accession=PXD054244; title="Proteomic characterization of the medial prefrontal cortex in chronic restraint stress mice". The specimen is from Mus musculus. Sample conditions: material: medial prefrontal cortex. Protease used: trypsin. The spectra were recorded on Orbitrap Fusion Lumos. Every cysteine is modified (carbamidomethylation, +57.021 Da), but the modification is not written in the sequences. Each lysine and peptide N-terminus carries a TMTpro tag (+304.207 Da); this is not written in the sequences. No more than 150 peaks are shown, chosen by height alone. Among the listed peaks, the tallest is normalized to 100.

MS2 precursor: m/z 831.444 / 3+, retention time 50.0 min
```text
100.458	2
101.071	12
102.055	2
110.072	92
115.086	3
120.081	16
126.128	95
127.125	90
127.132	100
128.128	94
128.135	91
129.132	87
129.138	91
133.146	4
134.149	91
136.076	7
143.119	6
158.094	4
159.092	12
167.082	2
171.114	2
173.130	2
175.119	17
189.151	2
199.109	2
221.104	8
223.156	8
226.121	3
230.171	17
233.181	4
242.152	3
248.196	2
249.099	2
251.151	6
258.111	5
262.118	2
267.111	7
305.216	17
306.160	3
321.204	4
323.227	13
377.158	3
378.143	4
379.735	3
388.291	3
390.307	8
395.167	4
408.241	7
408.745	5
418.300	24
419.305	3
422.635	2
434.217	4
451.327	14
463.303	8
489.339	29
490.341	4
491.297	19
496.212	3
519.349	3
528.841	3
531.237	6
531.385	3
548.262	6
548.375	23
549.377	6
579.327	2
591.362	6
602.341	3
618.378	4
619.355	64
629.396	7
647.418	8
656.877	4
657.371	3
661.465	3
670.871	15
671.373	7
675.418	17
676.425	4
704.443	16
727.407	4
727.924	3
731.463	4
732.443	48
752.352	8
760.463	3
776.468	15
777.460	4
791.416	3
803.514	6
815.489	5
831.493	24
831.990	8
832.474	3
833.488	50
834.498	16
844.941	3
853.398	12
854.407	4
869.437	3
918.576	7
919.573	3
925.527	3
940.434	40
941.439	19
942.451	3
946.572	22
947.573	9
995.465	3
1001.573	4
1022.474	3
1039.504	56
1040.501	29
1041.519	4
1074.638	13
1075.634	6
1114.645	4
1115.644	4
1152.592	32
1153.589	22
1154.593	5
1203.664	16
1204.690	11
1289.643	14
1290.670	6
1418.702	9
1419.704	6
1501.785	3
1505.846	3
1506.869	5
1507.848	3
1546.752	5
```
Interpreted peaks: y1+ (175.12) | y2+ (306.16) | y3+ (434.22) | y4+ (548.26) | y6+ (752.35) | y7+ (853.40) | y8+ (940.43) | y9+ (1039.50) | y10+ (1152.59) | y11+ (1289.64) | y12+ (1418.70) | y13+ (1546.75) | b1+ (418.30) | b2+ (489.34) | b3+ (675.42) | b4+ (776.47) | b5+ (833.49) | b6+ (946.57) | b7+ (1074.64) | b8+ (1203.66) | b9++ (670.87) | b10++ (727.41) | y1-NH3+ (158.09) | y4-NH3+ (531.24) | y9-NH3+ (1022.47) | b5-H2O+ (815.49) | a1+ (390.31) | a3+ (647.42) | a6+ (918.58) | int(GI-CO) (143.12) | int(GI) (171.11) | int(HL-CO) (223.16) | int(IQ) (242.15) | int(EH-H2O) (249.10) | int(HL) (251.15) | int(QE) (258.11) | int(FN) (262.12) | int(EH) (267.11) | int(QEH-H2O) (377.16) | int(QEH) (395.17) | Imm-Q (101.07) | Imm-E (102.06) | Imm-H (110.07) | Imm-F (120.08) | Imm-W (159.09) | cleaved tag (305.22) | reporter (126.13) | reporter (127.13) | reporter (127.13) | reporter (128.13) | reporter (128.14) | reporter (129.13) | reporter (129.14) | reporter (133.15) | reporter (134.15) | b1+ isotope (419.31) | b2+ isotope (490.34) | b9++ isotope (671.37) | b3+ isotope (676.43) | b5+ isotope (834.50) | y7+ isotope (854.41) | a6+ isotope (919.57) | y8+ isotope (941.44) | y8+ 2nd isotope (942.45) | b6+ isotope (947.57) | y9+ isotope (1040.50) | b7+ isotope (1075.63) | y10+ isotope (1153.59) | y10+ 2nd isotope (1154.59) | y12+ isotope (1419.70)
Likeliest peptide: LAWTGIQEHLVSTGFNQMR (99%)
Modifications: only the fixed ones
Chemical formula: C105[13C]7H175N29[15N]2O31S
Explained intensity: 77%
Protein: Coronin-7 (Coro7, Q9D2V7)
Location: 218-236
Taxon: Mus musculus